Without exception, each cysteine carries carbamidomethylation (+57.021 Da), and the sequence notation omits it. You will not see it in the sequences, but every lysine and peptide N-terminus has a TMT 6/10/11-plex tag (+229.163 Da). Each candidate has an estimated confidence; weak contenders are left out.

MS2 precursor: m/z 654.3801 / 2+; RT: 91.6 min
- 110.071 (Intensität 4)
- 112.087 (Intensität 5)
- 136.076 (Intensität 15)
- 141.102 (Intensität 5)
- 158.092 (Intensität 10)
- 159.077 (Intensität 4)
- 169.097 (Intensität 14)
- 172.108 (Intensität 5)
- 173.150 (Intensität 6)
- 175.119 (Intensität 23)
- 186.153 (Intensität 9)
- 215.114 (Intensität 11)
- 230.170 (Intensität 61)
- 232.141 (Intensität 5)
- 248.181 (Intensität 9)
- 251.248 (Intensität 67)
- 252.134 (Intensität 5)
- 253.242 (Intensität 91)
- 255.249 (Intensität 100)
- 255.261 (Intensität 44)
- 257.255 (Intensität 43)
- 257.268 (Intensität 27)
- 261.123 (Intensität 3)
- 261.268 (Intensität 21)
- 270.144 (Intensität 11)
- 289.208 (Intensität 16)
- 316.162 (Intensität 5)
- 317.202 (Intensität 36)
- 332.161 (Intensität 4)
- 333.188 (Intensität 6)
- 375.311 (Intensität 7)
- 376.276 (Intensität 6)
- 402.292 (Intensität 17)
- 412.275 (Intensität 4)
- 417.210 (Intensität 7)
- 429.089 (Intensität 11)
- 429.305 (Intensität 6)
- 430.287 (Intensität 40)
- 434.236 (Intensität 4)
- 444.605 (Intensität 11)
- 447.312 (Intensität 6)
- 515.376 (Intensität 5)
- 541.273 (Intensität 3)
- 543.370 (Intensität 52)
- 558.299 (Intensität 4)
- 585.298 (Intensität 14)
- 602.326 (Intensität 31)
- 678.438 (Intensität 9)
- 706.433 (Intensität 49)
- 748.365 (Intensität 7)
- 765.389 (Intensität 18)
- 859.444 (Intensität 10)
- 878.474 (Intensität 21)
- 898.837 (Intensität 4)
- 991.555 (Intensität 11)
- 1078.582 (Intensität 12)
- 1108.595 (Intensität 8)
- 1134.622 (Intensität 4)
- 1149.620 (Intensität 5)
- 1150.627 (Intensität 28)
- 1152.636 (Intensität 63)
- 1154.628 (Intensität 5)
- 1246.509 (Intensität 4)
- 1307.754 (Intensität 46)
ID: SILYPATTGR (confidence 95%)
PTMs: only the fixed ones
Molecular formula: C56[13C]4H99N14[15N]O17
Monoisotopic mass: 1306.7448 Da
Mass error: +0.7 ppm
Cleavages seen: 8 of 9
Stretches of unproven order: P5-A6
Interpreted peaks: 175.119 (y1+); 232.141 (y2+); 333.188 (y3+); 434.236 (y4+); 602.326 (y6+); 765.389 (y7+); 878.474 (y8+); 991.555 (y9+); 317.202 (b1+); 430.287 (b2+); 543.370 (b3+); 706.433 (b4+); 158.092 (y1-NH3+); 215.114 (y2-NH3+); 316.162 (y3-NH3+); 417.210 (y4-NH3+); 585.298 (y6-NH3+); 748.365 (y7-NH3+); 412.275 (b2-H2O+); 289.208 (a1+); 402.292 (a2+); 515.376 (a3+); 678.438 (a4+); 1307.754 (parent+); 252.134 (int PAT-H2O); 270.144 (int PAT); 332.161 (int YPA); 112.087 (imm(R-NH3)); 136.076 (imm(Y)); 230.170 (intact tag)

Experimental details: The sample was prepared from Cyprinodon variegatus. Experimental condition: run type: fraction series; material: liver; sex: male; TMT mix: 5 ethinyl estradiol 100 ng/L pools and 5 solvent control (DMSO) pools; time: 7 days exposure. Digestion enzyme: trypsin. These spectra were measured on LTQ Orbitrap Elite.